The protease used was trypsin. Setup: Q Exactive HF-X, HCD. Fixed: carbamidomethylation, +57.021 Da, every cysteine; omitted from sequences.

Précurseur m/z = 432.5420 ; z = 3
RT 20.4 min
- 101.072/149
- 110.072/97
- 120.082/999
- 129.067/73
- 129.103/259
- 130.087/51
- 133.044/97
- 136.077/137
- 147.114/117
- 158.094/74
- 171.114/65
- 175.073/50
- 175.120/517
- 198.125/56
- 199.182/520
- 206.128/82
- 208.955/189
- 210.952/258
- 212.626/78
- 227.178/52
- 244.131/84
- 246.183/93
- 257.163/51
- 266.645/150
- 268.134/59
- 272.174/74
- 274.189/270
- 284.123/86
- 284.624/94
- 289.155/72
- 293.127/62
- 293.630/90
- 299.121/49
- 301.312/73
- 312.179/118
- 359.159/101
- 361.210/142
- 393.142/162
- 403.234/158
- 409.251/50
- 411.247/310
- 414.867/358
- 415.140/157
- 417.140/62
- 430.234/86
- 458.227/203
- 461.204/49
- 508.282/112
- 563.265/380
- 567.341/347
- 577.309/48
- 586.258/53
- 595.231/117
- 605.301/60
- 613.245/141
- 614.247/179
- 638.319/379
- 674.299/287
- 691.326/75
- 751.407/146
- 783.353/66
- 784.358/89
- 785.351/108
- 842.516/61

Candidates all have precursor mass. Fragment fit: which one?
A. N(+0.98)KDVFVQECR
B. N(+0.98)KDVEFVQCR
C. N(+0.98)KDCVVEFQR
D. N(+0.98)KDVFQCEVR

The answer is D. Matched b and y ions by option: 6 for A, 4 for B, 3 for C and 9 for D.

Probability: 98%
Ion assignments:
101.072 Q immonium
120.082 F immonium
133.044 C(cam) immonium
158.094 y1-17
175.120 y1
244.131 b2
257.163 y2-17
274.189 y2
359.159 b3
403.234 y3
430.234 a4
458.227 b4
563.265 y4
605.301 b5
674.299 y5-17
691.326 y5